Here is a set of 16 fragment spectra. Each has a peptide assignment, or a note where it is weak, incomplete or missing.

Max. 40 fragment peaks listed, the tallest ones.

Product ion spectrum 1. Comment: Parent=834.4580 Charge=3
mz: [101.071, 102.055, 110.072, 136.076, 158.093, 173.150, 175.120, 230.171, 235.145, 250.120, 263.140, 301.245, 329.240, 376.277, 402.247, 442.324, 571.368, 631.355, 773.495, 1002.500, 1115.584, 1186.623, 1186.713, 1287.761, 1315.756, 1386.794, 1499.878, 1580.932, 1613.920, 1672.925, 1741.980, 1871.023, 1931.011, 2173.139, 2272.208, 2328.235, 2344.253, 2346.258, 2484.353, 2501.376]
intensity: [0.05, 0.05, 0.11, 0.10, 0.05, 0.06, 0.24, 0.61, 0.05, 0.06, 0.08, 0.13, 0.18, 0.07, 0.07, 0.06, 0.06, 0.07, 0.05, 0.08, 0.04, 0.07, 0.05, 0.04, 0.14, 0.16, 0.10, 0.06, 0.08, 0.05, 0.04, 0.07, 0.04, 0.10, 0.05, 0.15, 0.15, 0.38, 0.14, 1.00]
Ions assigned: precursor at 2501.376, tag ion at 230.171, y1 at 175.120, b1 at 329.240, b8 at 1386.794, b7 at 1315.756, a1 at 301.245, y16 at 2173.139, b9 at 1499.878, y8 at 1002.500, b10 at 1613.920, b12 at 1871.023, y10 at 1186.623, y5 at 631.355, b3 at 571.368, b2 at 442.324, immonium E at 102.055, y1-17 at 158.093, y12 at 1672.925, immonium Q at 101.071, b6 at 1186.713, a7 at 1287.761, b11 at 1741.980, y14 at 1931.011, y9 at 1115.584
Proposed peptides:
1. [+229.1629]-VLEEEK[+229.1629]EAINQETVQQR 98%
Formula: C101[13C]8H183N27[15N]2O37
Protein match: Microtubule-associated protein 2 (MAP2, P11137)
Protein positions: 407-423

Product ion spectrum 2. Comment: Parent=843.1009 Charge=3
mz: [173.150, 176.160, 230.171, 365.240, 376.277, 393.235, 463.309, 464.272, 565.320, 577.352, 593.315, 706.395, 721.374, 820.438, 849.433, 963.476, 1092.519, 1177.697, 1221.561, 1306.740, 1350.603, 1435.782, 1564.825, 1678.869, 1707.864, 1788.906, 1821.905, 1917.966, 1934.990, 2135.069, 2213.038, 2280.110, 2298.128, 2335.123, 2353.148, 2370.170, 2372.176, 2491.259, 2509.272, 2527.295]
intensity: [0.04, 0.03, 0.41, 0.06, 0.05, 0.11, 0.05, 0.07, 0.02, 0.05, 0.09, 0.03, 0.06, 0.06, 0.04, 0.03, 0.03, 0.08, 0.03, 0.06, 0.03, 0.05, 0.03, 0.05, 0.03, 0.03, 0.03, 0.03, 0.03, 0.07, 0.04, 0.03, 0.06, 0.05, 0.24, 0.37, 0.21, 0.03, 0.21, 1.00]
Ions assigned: precursor at 2527.295, tag ion at 230.171, b1 at 393.235, b3 at 593.315, y6 at 1177.697, b2 at 464.272, y14 at 2135.069, y5 at 820.438, y7 at 1306.740, a1 at 365.240, b4 at 721.374, y10 at 1678.869, y3 at 577.352, y2 at 463.309, y1 at 376.277, y8 at 1435.782, b5 at 849.433, y4 at 706.395, b7 at 1092.519, b10 at 1707.864, y12 at 1934.990, b8 at 1221.561, b6 at 963.476, y9 at 1564.825, y12-17 at 1917.966, b11 at 1821.905, y11-18 at 1788.906, b9 at 1350.603, a3 at 565.320
Proposed peptides:
1. [+229.1629]-YAEQQNEEEK[+229.1629]NENSK[+229.1629] 99%
Formula: C98[13C]12H174N25[15N]3O39
Protein match: ATP-dependent RNA helicase DHX29 (DHX29, Q7Z478)
Protein positions: 236-250

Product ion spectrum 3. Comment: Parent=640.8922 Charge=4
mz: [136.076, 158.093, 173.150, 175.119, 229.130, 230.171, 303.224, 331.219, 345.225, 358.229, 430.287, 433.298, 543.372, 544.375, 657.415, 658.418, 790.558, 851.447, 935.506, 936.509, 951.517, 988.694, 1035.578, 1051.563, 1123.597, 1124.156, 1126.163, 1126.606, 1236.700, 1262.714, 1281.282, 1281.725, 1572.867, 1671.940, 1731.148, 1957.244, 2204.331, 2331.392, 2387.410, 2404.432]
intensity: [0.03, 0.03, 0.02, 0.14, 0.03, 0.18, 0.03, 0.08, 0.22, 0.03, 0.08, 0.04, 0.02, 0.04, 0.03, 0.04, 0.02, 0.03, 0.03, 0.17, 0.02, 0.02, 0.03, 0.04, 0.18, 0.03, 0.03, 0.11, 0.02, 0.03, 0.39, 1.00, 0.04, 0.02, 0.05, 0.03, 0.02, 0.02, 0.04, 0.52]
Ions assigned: tag ion at 230.171, b10 at 1572.867, y2 at 433.298, b1 at 358.229, y5 at 988.694, b11 at 1671.940, y3 at 790.558
Proposed peptides:
1. [+229.1629]-QQAASK[+229.1629]EELEVVK[+229.1629]GK[+229.1629] 90%
Formula: C102[13C]16H202N24[15N]4O33
Protein match: Rab GTPase-activating protein 1-like, isoform 10 (RABGAP1L, B7ZAP0)
Protein positions: 125-139

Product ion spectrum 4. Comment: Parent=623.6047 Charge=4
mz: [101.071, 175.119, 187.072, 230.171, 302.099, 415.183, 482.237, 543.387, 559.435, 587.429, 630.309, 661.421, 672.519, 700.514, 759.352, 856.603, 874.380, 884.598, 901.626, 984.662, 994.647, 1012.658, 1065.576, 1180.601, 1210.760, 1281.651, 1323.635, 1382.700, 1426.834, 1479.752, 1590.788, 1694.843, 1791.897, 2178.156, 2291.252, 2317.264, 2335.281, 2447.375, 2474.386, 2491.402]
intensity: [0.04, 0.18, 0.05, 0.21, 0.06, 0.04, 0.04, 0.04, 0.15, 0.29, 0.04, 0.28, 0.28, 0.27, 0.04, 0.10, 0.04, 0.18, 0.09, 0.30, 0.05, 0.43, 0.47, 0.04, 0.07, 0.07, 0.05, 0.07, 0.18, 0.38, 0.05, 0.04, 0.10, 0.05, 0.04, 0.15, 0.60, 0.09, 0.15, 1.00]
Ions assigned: precursor at 2491.402, y7 at 1065.576, b5 at 1012.658, y11 at 1479.752, a5 at 984.662, b1 at 587.429, y3 at 661.421, a2 at 672.519, b2 at 700.514, tag ion at 230.171, y1 at 175.119, b4 at 884.598, b9 at 1426.834, a1 at 559.435, a4 at 856.603, y14 at 1791.897, y9 at 1281.651, b7 at 1210.760, y10 at 1382.700, b5-18 at 994.647, y12-17 at 1590.788, int. PTTD at 415.183, y8 at 1180.601, immonium Q at 101.071, y13 at 1694.843
Proposed peptides:
1. [+229.1629]-K[+229.1629]LPSQPTTDTSTDK[+229.1629]ER 99%
Formula: C98[13C]12H186N25[15N]3O36
Protein match: Biorientation of chromosomes in cell division protein 1-like 1 (BOD1L1, Q8NFC6)
Protein positions: 236-251

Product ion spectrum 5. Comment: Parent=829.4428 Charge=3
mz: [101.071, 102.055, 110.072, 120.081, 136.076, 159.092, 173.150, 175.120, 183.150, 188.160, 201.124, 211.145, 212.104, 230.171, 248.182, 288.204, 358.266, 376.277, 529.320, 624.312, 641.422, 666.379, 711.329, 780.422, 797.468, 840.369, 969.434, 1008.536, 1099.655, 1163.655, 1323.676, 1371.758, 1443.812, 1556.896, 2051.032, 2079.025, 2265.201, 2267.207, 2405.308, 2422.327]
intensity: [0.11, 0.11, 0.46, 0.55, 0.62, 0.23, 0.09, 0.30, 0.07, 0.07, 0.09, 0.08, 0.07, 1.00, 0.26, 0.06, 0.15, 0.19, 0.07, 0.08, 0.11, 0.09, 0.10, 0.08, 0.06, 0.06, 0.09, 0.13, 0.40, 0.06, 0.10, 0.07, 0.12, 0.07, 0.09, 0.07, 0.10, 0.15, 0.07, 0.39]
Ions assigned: tag ion at 230.171, immonium F at 120.081, b6-64 at 1099.655, y1 at 175.120, b9-64 at 1443.812, immonium E at 102.055, y12 at 1323.676, y13-17(2+) at 711.329, y6 at 624.312, b10-64 at 1556.896, b6 at 1163.655
Proposed peptides:
1. [+229.1629]-M[+15.9949]VTK[+229.1629]NDVMNLLESAGFSR 60%
2. anything else 40%

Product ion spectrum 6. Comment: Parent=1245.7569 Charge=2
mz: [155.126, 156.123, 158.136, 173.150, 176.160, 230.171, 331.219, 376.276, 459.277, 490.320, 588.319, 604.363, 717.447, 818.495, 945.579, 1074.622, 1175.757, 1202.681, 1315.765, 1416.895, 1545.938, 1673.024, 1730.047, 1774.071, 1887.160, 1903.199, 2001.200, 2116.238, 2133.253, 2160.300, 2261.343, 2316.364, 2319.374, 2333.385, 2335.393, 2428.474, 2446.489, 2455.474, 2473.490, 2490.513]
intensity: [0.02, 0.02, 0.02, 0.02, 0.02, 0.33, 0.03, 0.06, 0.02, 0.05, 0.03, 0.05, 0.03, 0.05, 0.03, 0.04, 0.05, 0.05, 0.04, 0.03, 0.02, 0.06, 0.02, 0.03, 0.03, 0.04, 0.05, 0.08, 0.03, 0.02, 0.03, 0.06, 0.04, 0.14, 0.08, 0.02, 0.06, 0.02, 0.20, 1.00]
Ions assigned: precursor at 2490.513, tag ion at 230.171, b8 at 1673.024, y1 at 376.276, y6 at 1175.757, y3 at 604.363, b6 at 1202.681, y5 at 818.495, b11 at 2001.200, y2 at 490.320, b5 at 1074.622, y10 at 1903.199, b7 at 1315.765, b9 at 1774.071, y4 at 717.447, b4 at 945.579, b10 at 1887.160, b1 at 331.219, b3 at 588.319, y8 at 1416.895, y9 at 1545.938, y12 at 2160.300, b2 at 459.277
Proposed peptides:
1. [+229.1629]-TQEK[+229.1629]EQIK[+229.1629]TLNNK[+229.1629] 99%
Formula: C98[13C]16H196N24[15N]4O32
Protein match: Keratin, type II cytoskeletal 8 (KRT8, P05787)
Protein positions: 89-101

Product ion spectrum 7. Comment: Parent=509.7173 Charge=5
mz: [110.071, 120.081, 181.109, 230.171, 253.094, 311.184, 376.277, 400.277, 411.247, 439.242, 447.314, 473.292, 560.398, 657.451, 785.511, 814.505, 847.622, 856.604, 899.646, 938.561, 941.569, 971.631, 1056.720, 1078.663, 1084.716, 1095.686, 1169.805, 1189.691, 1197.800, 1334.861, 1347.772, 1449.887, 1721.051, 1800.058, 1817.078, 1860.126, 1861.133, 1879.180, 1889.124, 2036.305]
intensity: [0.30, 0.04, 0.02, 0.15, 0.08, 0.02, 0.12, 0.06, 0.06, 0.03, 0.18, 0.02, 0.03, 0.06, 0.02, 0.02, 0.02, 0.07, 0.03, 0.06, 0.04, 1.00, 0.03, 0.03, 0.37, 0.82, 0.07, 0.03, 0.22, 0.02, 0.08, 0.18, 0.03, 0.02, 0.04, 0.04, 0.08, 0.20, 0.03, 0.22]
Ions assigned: b5 at 971.631, y9 at 1095.686, b6 at 1084.716, immonium H at 110.071, b7 at 1197.800, y2 at 447.314, b9 at 1449.887, tag ion at 230.171, y1 at 376.277, int. HD at 253.094, y11 at 1347.772, b4 at 856.604, a7 at 1169.805, y4 at 657.451, b2 at 400.277, b13 at 1817.078, int. PGRGA at 439.242, a6 at 1056.720, y3 at 560.398, y9-17 at 1078.663, int. K[+229.1629]D at 473.292, y6 at 785.511, b8 at 1334.861, int. PGR at 311.184, b13-17 at 1800.058
Proposed peptides:
1. [+229.1629]-GIVK[+229.1629]DIIHDPGRGAPLAK[+229.1629] 99%
Formula: C107[13C]12H201N28[15N]3O29
Protein match: Large ribosomal subunit protein uL2 (RPL8, P62917)
Protein positions: 43-60

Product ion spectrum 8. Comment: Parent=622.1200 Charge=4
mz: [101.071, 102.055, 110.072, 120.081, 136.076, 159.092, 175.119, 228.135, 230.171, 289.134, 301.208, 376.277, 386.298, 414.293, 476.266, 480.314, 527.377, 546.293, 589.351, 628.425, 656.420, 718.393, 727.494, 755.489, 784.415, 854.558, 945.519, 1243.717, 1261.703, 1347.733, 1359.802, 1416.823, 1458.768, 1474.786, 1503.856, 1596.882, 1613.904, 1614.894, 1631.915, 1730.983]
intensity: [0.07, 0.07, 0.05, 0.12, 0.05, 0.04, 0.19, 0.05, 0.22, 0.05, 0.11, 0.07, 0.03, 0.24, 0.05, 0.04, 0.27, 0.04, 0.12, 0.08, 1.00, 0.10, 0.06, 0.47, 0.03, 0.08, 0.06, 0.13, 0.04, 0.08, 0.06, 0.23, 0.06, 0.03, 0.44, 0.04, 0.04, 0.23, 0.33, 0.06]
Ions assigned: b4 at 656.420, b5 at 755.489, y12 at 1503.856, y13 at 1631.915, b3 at 527.377, b2 at 414.293, y11 at 1416.823, y13-17 at 1614.894, tag ion at 230.171, y1 at 175.119, y5 at 589.351, b1 at 301.208, y6 at 718.393, a4 at 628.425, b6 at 854.558, immonium E at 102.055, immonium Q at 101.071, y14 at 1730.983, y8 at 945.519, a5 at 727.494, y10 at 1359.802, y4 at 476.266, int. VQ at 228.135, y2-17 at 289.134, y13-18 at 1613.904, a2 at 386.298
Proposed peptides:
1. [+229.1629]-ALLEVVQSGGK[+229.1629]NIELAVMR 99%
Formula: C104[13C]8H195N27[15N]2O31S
Protein match: Proteasome subunit alpha type-7 (PSMA7, O14818)
Protein positions: 194-212

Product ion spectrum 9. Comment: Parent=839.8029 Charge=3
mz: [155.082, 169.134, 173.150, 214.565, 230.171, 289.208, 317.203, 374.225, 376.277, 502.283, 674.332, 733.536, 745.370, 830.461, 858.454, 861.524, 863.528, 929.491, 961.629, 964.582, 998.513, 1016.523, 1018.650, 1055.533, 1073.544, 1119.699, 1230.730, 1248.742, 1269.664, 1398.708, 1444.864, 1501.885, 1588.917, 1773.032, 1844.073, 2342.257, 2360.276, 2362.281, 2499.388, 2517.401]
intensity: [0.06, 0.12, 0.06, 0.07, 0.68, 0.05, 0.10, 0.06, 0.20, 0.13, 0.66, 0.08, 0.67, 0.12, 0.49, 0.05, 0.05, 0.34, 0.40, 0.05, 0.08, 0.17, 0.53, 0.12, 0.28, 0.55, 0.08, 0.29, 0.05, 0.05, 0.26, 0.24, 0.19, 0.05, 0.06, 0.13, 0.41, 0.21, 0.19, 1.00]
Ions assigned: precursor at 2517.401, tag ion at 230.171, b6 at 745.370, b5 at 674.332, y6 at 1119.699, y5 at 1018.650, b7 at 858.454, y4 at 961.629, b8 at 929.491, y7 at 1248.742, b10 at 1073.544, y9 at 1444.864, y10 at 1501.885, y1 at 376.277, y11 at 1588.917, b9 at 1016.523, b3 at 502.283, b10-18 at 1055.533, a7 at 830.461, b1 at 317.203, y2 at 733.536, b9-18 at 998.513, y7-18 at 1230.730, b2 at 374.225, int. GP at 155.082, y14 at 1844.073, b13 at 1398.708, y13 at 1773.032, a1 at 289.208, b12 at 1269.664
Proposed peptides:
1. [+229.1629]-SGQGDALASGPVETGPMK[+229.1629]K[+229.1629] 99%
Formula: C100[13C]12H188N25[15N]3O34S
Protein match: Serine/threonine-protein kinase mTOR (MTOR, P42345)
Protein positions: 1239-1257

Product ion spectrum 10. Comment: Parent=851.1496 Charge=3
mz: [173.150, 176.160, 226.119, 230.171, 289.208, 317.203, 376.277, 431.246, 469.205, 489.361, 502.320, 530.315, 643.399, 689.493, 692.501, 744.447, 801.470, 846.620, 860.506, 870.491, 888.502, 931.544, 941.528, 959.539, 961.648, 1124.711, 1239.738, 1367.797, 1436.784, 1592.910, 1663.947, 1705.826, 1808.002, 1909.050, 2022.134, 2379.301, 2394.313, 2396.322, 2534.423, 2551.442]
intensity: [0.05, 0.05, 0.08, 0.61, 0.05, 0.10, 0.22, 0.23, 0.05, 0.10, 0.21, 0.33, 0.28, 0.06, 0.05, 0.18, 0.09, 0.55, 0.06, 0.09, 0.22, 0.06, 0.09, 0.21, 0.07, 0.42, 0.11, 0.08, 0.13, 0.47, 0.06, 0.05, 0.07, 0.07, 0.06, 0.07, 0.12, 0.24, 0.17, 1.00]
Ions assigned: precursor at 2551.442, tag ion at 230.171, y3 at 846.620, y9 at 1592.910, y5 at 1124.711, b3 at 530.315, b4 at 643.399, b2 at 431.246, y1 at 376.277, b7 at 888.502, b8 at 959.539, a3 at 502.320, b5 at 744.447, y6 at 1239.738, b1 at 317.203, y2 at 489.361, b8-18 at 941.528, b6 at 801.470, b7-18 at 870.491, y7 at 1367.797, int. PQ at 226.119, y13 at 1909.050, y12 at 1808.002, y4 at 961.648, y10 at 1663.947, y14 at 2022.134, a7 at 860.506, a8 at 931.544, a1 at 289.208, int. PQQD at 469.205, b14 at 1705.826
Proposed peptides:
1. [+229.1629]-SNVLTGSAPQQDYDK[+229.1629]LK[+229.1629] 99%
Formula: C104[13C]12H190N25[15N]3O35
Protein match: Zinc finger protein 532 (ZNF532, Q9HCE3)
Protein positions: 161-177

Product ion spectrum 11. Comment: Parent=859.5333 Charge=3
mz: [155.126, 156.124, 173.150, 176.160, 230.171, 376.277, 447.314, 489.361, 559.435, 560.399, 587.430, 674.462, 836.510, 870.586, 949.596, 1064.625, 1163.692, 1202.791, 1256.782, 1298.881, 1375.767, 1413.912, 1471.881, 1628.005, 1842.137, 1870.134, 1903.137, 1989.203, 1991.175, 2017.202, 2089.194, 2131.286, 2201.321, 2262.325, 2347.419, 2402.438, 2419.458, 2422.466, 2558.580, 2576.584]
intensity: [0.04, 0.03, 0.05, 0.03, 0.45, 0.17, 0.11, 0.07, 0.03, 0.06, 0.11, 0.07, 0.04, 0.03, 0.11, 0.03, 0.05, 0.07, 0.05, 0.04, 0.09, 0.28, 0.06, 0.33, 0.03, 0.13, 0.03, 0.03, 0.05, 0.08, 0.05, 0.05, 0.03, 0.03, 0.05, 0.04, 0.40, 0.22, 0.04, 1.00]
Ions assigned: precursor at 2576.584, tag ion at 230.171, b9 at 1628.005, b7 at 1413.912, y1 at 376.277, b11 at 1870.134, y2 at 447.314, y6 at 949.596, b1 at 587.430, b12 at 2017.202, b2 at 674.462, y3 at 560.399, y8 at 1163.692, b6 at 1298.881, y5 at 836.510, y7 at 1064.625, b14 at 2201.321, a12 at 1989.203, a1 at 559.435, a11 at 1842.137, y13 at 1903.137, b4 at 870.586
Proposed peptides:
1. [+229.1629]-K[+229.1629]SPVAK[+229.1629]DVDLEFLAK[+229.1629] 99%
Formula: C108[13C]16H206N22[15N]4O31
Protein match: Transitional endoplasmic reticulum ATPase (VCP, P55072)
Protein positions: 663-677

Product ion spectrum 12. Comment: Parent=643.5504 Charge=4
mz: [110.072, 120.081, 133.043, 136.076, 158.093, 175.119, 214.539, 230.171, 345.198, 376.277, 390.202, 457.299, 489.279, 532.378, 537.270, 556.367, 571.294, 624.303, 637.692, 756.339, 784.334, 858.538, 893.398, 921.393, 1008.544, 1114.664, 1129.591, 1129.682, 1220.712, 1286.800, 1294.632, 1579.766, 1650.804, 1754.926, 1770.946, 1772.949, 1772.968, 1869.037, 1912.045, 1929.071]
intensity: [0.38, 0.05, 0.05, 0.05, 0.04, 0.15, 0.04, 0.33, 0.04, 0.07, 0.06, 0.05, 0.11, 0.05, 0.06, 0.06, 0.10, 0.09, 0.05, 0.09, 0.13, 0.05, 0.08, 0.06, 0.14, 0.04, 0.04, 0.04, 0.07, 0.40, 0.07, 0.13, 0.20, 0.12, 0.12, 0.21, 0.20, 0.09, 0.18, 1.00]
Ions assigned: immonium H at 110.072, tag ion at 230.171, y15 at 1650.804, y1 at 175.119, b4 at 784.334, y14 at 1579.766, y5 at 489.279, b3 at 624.303, a4 at 756.339, a5 at 893.398, y11 at 1294.632, b1 at 390.202, b5 at 921.393, b2 at 537.270, immonium F at 120.081, immonium Y at 136.076, immonium C(cam) at 133.043, y1-17 at 158.093
Proposed peptides:
1. [+229.1629]-C[+57.0215]FSC[+57.0215]HAAVDRWQYGDSAVGR 90%
Formula: C107[13C]4H164N33[15N]O33S2
Protein match: E3 ubiquitin-protein ligase XIAP (XIAP, P98170)
Protein positions: 63-82

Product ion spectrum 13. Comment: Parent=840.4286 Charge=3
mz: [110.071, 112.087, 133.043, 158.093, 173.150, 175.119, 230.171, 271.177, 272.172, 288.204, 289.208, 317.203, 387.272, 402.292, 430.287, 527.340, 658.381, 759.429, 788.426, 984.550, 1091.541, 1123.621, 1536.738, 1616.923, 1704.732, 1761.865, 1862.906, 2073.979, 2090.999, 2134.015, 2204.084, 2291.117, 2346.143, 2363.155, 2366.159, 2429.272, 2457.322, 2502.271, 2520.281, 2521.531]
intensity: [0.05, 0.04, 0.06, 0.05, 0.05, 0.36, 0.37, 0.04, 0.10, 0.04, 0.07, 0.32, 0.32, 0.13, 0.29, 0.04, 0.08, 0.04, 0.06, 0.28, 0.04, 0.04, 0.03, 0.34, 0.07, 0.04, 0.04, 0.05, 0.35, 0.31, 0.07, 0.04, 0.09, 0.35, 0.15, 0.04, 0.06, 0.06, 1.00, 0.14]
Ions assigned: tag ion at 230.171, y1 at 175.119, b1 at 317.203, y3 at 387.272, b2 at 430.287, y9 at 984.550, a2 at 402.292, b4 at 658.381, a1 at 289.208, immonium C(cam) at 133.043, y7 at 788.426, y1-17 at 158.093, b5 at 759.429, y10-17 at 1123.621, y2-17 at 271.177, b3 at 527.340, immonium R-17 at 112.087, b8 at 1091.541, y2 at 288.204
Proposed peptides:
1. [+229.1629]-SLPMTC[+57.0215]TAC[+57.0215]QRPVASQDVLR 99%
Formula: C101[13C]4H180N31[15N]O33S3
Protein match: RING finger protein 37 (UBOX5, O94941)
Protein positions: 519-538

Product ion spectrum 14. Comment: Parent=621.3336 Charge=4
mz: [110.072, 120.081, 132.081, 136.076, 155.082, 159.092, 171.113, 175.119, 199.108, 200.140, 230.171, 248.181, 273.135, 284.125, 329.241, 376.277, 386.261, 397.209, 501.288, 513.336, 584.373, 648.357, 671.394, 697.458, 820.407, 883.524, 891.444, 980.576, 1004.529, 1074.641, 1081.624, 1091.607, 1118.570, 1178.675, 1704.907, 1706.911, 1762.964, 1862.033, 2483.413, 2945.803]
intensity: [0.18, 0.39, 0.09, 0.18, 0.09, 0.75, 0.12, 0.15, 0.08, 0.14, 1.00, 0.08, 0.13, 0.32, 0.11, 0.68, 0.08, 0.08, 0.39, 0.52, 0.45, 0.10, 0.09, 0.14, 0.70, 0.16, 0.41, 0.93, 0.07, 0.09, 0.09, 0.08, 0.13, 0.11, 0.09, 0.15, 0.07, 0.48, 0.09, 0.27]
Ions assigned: tag ion at 230.171, y7 at 980.576, immonium W at 159.092, b6 at 820.407, y1 at 376.277, y2 at 513.336, y3 at 584.373, b7 at 891.444, immonium F at 120.081, b3 at 501.288, int. PGE at 284.125, immonium H at 110.072, y6 at 883.524, y4 at 697.458, b9 at 1118.570, int. PT-28 at 171.113, b1 at 329.241, y9 at 1178.675, b4 at 648.357, int. PG at 155.082, y8 at 1081.624, b2 at 386.261, int. PGEI at 397.209, int. PT at 199.108, b8 at 1004.529
Proposed peptides:
1. [+229.1629]-VGDFGDAINWPTPGEIAHK[+229.1629] 99%
Formula: C108[13C]8H174N26[15N]2O32
Protein match: La-related protein 1 (LARP1, Q6PKG0)
Protein positions: 167-185

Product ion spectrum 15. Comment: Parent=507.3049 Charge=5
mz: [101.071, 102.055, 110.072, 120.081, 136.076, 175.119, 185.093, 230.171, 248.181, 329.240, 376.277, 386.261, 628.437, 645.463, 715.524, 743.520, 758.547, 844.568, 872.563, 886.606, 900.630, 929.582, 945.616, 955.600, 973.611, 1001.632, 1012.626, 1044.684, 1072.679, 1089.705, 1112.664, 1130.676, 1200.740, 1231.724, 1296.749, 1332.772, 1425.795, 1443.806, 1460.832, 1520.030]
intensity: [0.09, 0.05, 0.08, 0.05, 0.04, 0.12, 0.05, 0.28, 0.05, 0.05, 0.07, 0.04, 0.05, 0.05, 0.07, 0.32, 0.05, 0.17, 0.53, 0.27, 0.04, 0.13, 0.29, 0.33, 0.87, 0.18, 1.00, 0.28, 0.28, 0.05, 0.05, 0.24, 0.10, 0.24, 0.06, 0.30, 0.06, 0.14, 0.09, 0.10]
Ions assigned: b5 at 973.611, b4 at 872.563, b5-18 at 955.600, b3 at 743.520, y9 at 1332.772, a5 at 945.616, tag ion at 230.171, a6 at 1044.684, b6 at 1072.679, y5 at 886.606, y7 at 1130.676, y8 at 1231.724, y6 at 1001.632, a4 at 844.568, y10-17 at 1443.806, y1 at 175.119, b7 at 1200.740, immonium Q at 101.071, y10 at 1460.832, a3 at 715.524, y3 at 645.463, immonium E at 102.055, b1 at 329.240, y4 at 758.547, y7-18 at 1112.664, y3-17 at 628.437, b2 at 386.261
Proposed peptides:
1. [+229.1629]-VGK[+229.1629]ETVQTTEDQILK[+229.1629]R 99%
Formula: C102[13C]12H197N26[15N]3O34
Protein match: Vinculin (VCL, P18206)
Protein positions: 57-72

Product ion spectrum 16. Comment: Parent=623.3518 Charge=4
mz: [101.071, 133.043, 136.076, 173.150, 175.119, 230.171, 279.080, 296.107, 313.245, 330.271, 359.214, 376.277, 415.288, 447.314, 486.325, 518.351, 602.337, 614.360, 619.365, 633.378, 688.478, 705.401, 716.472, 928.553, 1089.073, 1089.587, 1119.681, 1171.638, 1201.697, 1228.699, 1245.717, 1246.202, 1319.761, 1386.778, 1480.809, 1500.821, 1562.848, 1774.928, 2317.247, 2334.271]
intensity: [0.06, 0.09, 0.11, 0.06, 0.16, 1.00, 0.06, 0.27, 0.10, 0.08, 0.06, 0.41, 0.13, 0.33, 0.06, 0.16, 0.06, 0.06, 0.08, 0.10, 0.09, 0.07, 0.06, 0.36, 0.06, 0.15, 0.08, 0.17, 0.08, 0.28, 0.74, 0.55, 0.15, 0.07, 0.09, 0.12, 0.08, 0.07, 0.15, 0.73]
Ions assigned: tag ion at 230.171, y1 at 376.277, b4 at 928.553, b6 at 1171.638, y8 at 1319.761, a2 at 688.478, y10 at 1562.848, y6 at 1119.681, y12 at 1774.928, y4 at 705.401, immonium Q at 101.071, int. GK[+229.1629]A at 486.325, b2 at 716.472, b1 at 359.214
Proposed peptides:
1. [+229.1629]-EK[+229.1629]PDQDAEGK[+229.1629]AEEK[+229.1629] 99%
Formula: C96[13C]16H184N22[15N]4O36
Protein match: Brain acid soluble protein 1 (BASP1, P80723)
Protein positions: 56-69

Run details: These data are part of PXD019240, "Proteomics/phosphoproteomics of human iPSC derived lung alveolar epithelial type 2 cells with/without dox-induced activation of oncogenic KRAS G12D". organism=Homo sapiens. Enzymatic digestion was performed using trypsin. Run on Q Exactive HF-X. Note that fragments of known charge are reported as if singly charged.